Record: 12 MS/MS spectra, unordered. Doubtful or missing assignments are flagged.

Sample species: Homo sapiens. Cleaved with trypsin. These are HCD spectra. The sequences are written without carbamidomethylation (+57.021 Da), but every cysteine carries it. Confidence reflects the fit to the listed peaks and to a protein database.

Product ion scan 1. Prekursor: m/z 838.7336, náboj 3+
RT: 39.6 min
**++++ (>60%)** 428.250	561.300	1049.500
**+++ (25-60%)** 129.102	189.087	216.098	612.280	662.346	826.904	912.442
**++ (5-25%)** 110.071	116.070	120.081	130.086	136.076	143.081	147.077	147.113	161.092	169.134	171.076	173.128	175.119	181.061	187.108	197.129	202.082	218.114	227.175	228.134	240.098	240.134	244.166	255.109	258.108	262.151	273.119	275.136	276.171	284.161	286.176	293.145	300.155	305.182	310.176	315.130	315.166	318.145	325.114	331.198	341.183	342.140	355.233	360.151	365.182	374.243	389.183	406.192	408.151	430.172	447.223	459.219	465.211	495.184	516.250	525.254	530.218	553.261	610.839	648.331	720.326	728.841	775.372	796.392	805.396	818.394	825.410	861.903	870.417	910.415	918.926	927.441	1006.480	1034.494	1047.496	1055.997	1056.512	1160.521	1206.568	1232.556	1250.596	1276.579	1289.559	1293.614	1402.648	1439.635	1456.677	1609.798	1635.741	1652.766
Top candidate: STSQGSINSPVYSR[+0.9840]HSYTPTTSR (0.99)
Mods: citrullination on R14
Neutral mass: 2513.179 Da
Explained peaks:
110.07	immonium H
136.08	immonium Y
161.09	a2
169.13	int(PV-CO)
171.08	b2-H2O
175.12	y1
189.09	b2
197.13	int(PV)
202.08	int(NS)
216.10	int(SQ)
228.13	int(IN)
255.11	int(SQG-H2O)
258.11	b3-H2O
262.15	y2
273.12	int(SQG)
284.16	int(SPV)
300.16	int(TPT)
315.17	int(SIN)
360.15	int(SQGS)
447.22	y4-NH3
516.25	y9-H2O++
525.25	y9++
530.22	b6-H2O
561.30	y5
662.35	y6
720.33	y12-NH3++
728.84	y12++
818.39	y14-NH3++
825.41	y7
826.90	y14++
861.90	y15-NH3++
870.42	y15++
912.44	y8
918.93	y16-NH3++
927.44	y16++
1047.50	y19-NH3++
1049.50	y9
1056.00	y19++
1276.58	y11-NH3
1293.61	y11
1439.64	y12-NH3
1456.68	y12

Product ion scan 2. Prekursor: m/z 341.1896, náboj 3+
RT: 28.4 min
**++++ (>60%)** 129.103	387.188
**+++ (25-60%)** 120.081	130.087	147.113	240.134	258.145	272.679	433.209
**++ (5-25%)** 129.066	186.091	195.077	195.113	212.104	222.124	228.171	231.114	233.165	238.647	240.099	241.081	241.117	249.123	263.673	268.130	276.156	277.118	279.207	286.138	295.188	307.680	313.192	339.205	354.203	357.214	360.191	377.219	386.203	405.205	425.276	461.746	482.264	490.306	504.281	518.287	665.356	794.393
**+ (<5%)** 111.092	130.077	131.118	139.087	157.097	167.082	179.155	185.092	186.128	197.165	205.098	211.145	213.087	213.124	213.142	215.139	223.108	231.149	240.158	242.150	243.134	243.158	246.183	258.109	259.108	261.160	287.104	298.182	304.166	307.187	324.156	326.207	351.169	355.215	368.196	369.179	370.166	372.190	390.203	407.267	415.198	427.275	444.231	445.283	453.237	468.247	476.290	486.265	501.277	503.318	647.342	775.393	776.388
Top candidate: VKEFLQ[+0.9840]EK (0.99)
Mods: deamidation on Q6
Neutral mass: 1020.547 Da
Explained peaks:
120.08	immonium F
129.10	y1-H2O
130.09	y1-NH3
147.11	y1
211.15	b2-NH3
215.14	int(LQ[+0.9840]-CO)
228.17	b2
233.17	int(FL-CO)
243.13	int(LQ[+0.9840])
249.12	int(EF-CO)
258.15	y2-H2O
259.11	int(EF-H2O)
261.16	int(FL)
276.16	y2
277.12	int(EF)
339.21	b3-H2O
357.21	b3
372.19	int(EFL-H2O)
387.19	y3-H2O
390.20	int(EFL)
405.21	y3
453.24	y7-NH3++
461.75	y7++
476.29	a4
486.27	b4-H2O
504.28	b4
518.29	y4
647.34	y5-H2O
665.36	y5
776.39	y6-H2O
794.39	y6

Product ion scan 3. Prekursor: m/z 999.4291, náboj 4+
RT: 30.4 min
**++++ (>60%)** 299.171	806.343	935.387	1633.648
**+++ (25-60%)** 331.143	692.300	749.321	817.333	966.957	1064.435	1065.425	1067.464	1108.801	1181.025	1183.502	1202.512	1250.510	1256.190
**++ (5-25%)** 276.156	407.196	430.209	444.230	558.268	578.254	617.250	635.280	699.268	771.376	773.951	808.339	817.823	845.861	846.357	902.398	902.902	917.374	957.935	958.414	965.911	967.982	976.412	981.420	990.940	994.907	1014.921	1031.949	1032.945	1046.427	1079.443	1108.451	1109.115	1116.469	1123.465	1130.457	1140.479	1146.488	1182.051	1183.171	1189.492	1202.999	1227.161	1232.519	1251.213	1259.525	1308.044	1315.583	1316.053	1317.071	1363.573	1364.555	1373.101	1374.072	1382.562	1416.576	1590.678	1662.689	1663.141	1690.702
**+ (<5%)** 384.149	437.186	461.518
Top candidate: VQAMQISSEKEEDDNEKRQDPGDNWEEGGGGGGGMEK isolated at M+1 (0.70) / VQAMQISSEKEEDDN[+0.9840]EKRQDPGDNWEEGGGGGGGMEK (0.10) / VQAMQISSEKEEDDNEKRQ[+0.9840]DPGDNWEEGGGGGGGMEK (0.05)
Neutral mass: 3993.687 Da (M+1 peak)
Explained peaks (top candidate):
276.16	y2
299.17	b3
331.14	int(QAM)
384.15	int(PGDN)
407.20	y3
430.21	b4
558.27	b5
578.25	y6
617.25	y13-NH3++
635.28	y7
692.30	y8
699.27	int(PGDNWE)
749.32	y9
806.34	y10
817.33	y17++
917.37	y11-H2O
935.39	y11
1046.43	y12-H2O
1064.44	y12
1079.44	y30+++
1108.45	y31+++
1181.03	b20++
1202.51	y23++
1232.52	y34+++
1250.51	y13
1256.19	y35+++
1315.58	b23++
1364.56	y14
1590.68	b14
1633.65	y17

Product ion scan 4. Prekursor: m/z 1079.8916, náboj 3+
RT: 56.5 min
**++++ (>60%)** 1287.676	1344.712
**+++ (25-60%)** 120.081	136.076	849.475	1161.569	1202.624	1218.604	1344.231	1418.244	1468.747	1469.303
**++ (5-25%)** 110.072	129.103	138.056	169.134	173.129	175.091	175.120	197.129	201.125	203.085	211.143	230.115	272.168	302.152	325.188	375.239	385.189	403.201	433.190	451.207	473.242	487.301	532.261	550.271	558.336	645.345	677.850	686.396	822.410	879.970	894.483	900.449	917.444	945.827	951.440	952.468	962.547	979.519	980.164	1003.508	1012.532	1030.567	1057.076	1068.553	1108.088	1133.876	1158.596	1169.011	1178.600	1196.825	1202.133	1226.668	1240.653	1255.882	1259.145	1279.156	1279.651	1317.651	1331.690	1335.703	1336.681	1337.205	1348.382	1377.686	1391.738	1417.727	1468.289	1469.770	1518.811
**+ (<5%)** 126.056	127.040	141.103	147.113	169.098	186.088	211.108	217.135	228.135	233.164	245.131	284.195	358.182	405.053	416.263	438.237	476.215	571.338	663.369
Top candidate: MAVTFIGNSTAIQELFKRISEQFTAMFR isolated at M+1 (0.60) / MAVTFIGN[+0.9840]STAIQELFKRISEQFTAMFR (0.30)
A deamidated peptide is hard to tell from a heavier isotope of the unmodified one.
Neutral mass: 3236.653 Da (M+1 peak)
Explained peaks (top candidate):
120.08	immonium F
175.09	a2
175.12	y1
203.09	b2
302.15	b3
385.19	b4-H2O
403.20	b4
532.26	b5-H2O
550.27	b5
645.35	b6-H2O
822.41	y13-NH3++
900.45	y7
1108.09	y18++
1158.60	y19++
1202.13	y20++
1259.15	y21++
1279.16	y22-NH3++
1279.65	y22-NH3++ M+1
1287.68	y22++
1317.65	b13-NH3
1335.70	y23-NH3++
1417.73	y24++
1468.29	y25++

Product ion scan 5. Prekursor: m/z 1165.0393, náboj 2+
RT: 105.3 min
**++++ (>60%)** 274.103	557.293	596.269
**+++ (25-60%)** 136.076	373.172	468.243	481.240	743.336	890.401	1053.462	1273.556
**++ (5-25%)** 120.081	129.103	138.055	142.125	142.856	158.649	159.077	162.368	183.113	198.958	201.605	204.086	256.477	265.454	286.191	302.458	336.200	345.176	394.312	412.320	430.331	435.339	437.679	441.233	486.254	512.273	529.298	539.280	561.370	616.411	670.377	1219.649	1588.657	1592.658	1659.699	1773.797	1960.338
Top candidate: SADVLALADEAGYYFFN[+0.9840]GNYK (0.99)
Mods: deamidation on N17
Neutral mass: 2328.064 Da
Explained peaks:
120.08	immonium F
129.10	y1-H2O
136.08	immonium Y
159.08	b2
274.10	b3
345.18	a4
373.17	b4
468.24	b5-H2O
481.24	y4
486.25	b5
529.30	a6
539.28	b6-H2O
557.29	b6
596.27	y5
670.38	b7
743.34	y6
890.40	y7
1053.46	y8
1273.56	y10
1588.66	y13
1659.70	y14

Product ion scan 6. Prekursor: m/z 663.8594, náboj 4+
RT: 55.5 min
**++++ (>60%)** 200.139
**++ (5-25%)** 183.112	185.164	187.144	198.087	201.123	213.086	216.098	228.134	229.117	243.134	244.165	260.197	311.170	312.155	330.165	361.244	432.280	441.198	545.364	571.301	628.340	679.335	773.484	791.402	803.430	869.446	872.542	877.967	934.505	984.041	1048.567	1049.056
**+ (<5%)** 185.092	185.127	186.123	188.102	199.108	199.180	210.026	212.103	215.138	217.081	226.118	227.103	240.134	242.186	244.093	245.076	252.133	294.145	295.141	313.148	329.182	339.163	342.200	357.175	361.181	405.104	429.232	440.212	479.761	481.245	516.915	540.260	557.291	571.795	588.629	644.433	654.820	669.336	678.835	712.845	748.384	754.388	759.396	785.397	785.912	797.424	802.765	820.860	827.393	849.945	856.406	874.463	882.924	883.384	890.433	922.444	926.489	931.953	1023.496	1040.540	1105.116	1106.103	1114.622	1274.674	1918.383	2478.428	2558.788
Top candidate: NIQSLEVIGKGTHCNQVEVIATLK isolated at M+1 (0.40) / NIQ[+0.9840]SLEVIGKGTHCNQVEVIATLK (0.30) / N[+0.9840]IQSLEVIGKGTHCNQVEVIATLK (0.20)
Neutral mass: 2651.408 Da (M+1 peak)
Explained peaks (top candidate):
200.14	a2
228.13	b2
242.19	y2-H2O
260.20	y2
311.17	int(IQS-H2O)
312.16	int(SLE-H2O)
329.18	int(IQS)
330.17	int(SLE)
339.16	b3-NH3
342.20	int(LEV)
357.18	int(QVE)
361.24	y3
429.23	int(SLEV)
432.28	y4
545.36	y5
644.43	y6
748.38	y13-NH3++
773.48	y7
785.40	y14++
869.45	y16-NH3++
872.54	y8
877.97	y16++
890.43	b16++
934.51	y17++
984.04	y18++
1048.57	y19++
1105.12	y20++
1274.67	y11

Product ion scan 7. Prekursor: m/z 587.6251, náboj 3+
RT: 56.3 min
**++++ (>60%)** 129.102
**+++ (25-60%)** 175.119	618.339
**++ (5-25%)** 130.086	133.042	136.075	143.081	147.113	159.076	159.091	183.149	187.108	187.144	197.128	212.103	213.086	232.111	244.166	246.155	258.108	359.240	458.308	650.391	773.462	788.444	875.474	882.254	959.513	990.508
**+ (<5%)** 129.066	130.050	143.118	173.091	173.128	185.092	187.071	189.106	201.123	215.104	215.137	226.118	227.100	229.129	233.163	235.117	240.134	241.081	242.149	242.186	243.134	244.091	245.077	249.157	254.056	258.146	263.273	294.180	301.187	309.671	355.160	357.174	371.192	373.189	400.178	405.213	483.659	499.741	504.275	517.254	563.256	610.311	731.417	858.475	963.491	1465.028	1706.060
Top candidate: AAAGELQEDSGLCVLAR isolated at M+1 (0.90)
Mods: only the fixed ones
Neutral mass: 1759.853 Da (M+1 peak)
Explained peaks:
133.04	immonium C(cam)
143.08	b2
175.12	y1
229.13	y2-NH3
240.13	int(SGL-H2O)
246.16	y2
258.11	int(AGE)
258.15	int(SGL)
309.67	y5++
359.24	y3
371.19	int(ELQ)
373.19	int(LCV)
400.18	b5
458.31	y4
618.34	y5
731.42	y6
788.44	y7
875.47	y8
990.51	y9

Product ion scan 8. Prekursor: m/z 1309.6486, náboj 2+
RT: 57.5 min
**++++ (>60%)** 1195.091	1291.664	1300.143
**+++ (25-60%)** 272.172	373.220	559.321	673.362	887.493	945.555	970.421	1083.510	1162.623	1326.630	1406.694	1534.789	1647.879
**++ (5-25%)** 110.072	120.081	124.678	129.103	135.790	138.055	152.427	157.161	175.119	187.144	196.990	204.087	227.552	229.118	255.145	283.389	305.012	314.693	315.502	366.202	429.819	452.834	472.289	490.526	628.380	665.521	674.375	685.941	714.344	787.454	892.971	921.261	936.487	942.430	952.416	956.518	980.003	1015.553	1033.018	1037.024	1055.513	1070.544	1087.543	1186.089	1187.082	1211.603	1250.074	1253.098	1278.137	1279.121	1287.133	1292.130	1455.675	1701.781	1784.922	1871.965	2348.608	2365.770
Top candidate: IDSQTNSSHLKDEFQTLNSVTPR isolated at M+1 (0.90)
Mods: none
Neutral mass: 2617.283 Da (M+1 peak)
Explained peaks:
110.07	immonium H
120.08	immonium F
175.12	y1
229.12	b2
255.15	y2-NH3
272.17	y2
373.22	y3
472.29	y4
559.32	y5
673.36	y6
887.49	y8
892.97	y15++
936.49	y16++
942.43	a9
952.42	b9-H2O
970.42	b9
980.00	y17++
1015.55	y9
1037.02	y18++
1055.51	a10
1083.51	b10
1087.54	y19++
1162.62	y10
1186.09	y21-H2O++
1195.09	y21++
1211.60	b11
1291.66	y11
1300.14	parent-H2O++
1326.63	b12
1406.69	y12
1455.68	b13
1534.79	y13
1647.88	y14
1784.92	y15
1871.97	y16

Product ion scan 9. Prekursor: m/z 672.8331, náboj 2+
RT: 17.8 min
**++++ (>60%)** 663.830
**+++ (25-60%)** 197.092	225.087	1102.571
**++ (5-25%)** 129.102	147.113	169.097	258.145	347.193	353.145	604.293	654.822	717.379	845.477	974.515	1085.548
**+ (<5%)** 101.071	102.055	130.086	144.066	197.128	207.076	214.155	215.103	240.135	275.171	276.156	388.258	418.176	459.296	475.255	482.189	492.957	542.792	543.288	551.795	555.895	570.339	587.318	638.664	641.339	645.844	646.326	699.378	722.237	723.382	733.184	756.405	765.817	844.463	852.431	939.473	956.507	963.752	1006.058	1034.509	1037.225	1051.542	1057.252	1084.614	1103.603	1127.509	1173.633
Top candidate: [+42.0106]-EAQEKLEQAEK (0.99)
Mods: acetylation on the N-terminus
Neutral mass: 1343.652 Da
Explained peaks:
101.07	immonium Q
102.06	immonium E
129.10	y1-H2O
130.09	y1-NH3
144.07	a1
147.11	y1
215.10	a2
225.09	b2-H2O
258.15	y2-H2O
276.16	y2
347.19	y3
353.15	b3-H2O
475.26	y4
482.19	b4-H2O
542.79	y9-H2O++
543.29	y9-NH3++
551.80	y9++
587.32	y10++
604.29	y5
663.83	parent-H2O++
699.38	y6-H2O
717.38	y6
845.48	y7
956.51	y8-H2O
974.52	y8
1085.55	y9-NH3
1102.57	y9
1173.63	y10

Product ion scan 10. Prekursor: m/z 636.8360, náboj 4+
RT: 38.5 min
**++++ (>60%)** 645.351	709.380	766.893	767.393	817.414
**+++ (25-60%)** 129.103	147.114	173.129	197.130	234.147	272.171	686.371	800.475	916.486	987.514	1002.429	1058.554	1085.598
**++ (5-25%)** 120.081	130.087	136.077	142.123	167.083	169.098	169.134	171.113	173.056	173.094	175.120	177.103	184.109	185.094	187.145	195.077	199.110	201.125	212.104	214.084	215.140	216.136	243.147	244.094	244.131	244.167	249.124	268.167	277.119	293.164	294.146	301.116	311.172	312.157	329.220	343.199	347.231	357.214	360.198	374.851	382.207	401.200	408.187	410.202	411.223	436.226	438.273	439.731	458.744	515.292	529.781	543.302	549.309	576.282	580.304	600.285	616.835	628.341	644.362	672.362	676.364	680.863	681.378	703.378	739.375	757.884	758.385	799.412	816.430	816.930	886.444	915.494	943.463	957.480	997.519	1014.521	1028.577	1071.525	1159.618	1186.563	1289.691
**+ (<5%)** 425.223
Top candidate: NPVNKGTTTVDGAGFGIDRPAELSK (0.99)
Mods: none
Neutral mass: 2543.315 Da
Explained peaks:
120.08	immonium F
129.10	y1-H2O
130.09	y1-NH3
147.11	y1
169.10	int(PA)
169.13	int(PV-CO)
171.11	int(GI)
173.06	int(DG)
173.13	int(TV-CO)
184.11	a2
195.08	b2-NH3
197.13	int(PV)
201.13	int(TV)
212.10	b2
216.14	y2-H2O
234.15	y2
243.15	int(NK)
244.09	int(DGA)
293.16	b3-H2O
294.15	b3-NH3
301.12	int(DGAG)
311.17	b3
329.22	y3-H2O
347.23	y3
408.19	b4-NH3
411.22	int(PAEL)
425.22	b4
543.30	y10++
616.84	y11++
644.36	y6
645.35	y12++
672.36	y13-NH3++
680.86	y13++
709.38	y14++
757.88	y15-H2O++
758.39	y15-NH3++
766.89	y15++
767.39	y15++ M+1
800.48	y7
816.43	y16++
816.93	y16++ M+1
915.49	y8
987.51	y20-H2O++
1028.58	y9
1085.60	y10
1289.69	y12

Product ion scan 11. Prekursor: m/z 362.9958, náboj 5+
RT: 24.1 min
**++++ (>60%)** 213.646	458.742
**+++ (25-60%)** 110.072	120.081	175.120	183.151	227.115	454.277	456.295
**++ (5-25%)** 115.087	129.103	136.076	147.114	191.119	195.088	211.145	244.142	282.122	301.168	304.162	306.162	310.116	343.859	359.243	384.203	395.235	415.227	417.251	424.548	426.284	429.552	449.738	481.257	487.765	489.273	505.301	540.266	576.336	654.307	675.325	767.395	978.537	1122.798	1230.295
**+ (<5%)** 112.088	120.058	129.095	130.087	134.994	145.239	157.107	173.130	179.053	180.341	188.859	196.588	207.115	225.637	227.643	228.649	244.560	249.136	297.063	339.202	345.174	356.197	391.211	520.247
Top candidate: SRPLAN[+0.9840]GHPILNNNHR (0.99)
Mods: deamidation on N6
Neutral mass: 1809.943 Da
Explained peaks:
110.07	immonium H
112.09	immonium R-NH3
175.12	y1
227.12	b2-NH3
227.64	b4++
244.14	b2
310.12	int(N[+0.9840]GH)
384.20	y6++
391.21	y10+++
426.28	a4
429.55	y11+++
454.28	b4
489.27	y8++
540.27	y4
654.31	y5
767.40	y6

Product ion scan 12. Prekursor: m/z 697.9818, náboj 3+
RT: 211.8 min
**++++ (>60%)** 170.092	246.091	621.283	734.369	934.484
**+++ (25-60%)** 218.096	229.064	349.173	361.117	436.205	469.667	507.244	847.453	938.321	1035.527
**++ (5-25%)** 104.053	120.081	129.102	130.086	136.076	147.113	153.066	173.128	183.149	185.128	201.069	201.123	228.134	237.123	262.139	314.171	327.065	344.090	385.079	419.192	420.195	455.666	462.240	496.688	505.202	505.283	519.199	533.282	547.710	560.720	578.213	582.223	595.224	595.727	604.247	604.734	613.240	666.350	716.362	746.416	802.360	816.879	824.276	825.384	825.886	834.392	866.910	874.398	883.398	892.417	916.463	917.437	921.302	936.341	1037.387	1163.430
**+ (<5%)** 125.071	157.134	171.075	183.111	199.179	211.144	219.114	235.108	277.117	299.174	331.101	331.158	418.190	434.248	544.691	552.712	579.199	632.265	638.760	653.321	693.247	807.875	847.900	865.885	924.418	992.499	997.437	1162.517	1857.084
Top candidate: [+43.0058]-NMDPLN[+0.9840]DNVTSLLNASSDK (0.30) / [+43.0058]-NMDPLNDN[+0.9840]VTSLLNASSDK (0.30) / [+43.0058]-N[+0.9840]MDPLNDNVTSLLNASSDK (0.20) / [+43.0058]-NMDPLNDNVTSLLNASSDK isolated at M+1 (0.05)
Neutral mass: 2090.924 Da
Explained peaks (top candidate):
104.05	immonium M
129.10	y1-H2O
130.09	y1-NH3
147.11	y1
262.14	y2
299.17	int(LNA)
331.16	y3-H2O
349.17	y3
418.19	y4-H2O
436.21	y4
507.24	y5
621.28	y6
716.36	y7-H2O
734.37	y7
847.45	y8
916.46	y9-H2O
934.48	y9
1035.53	y10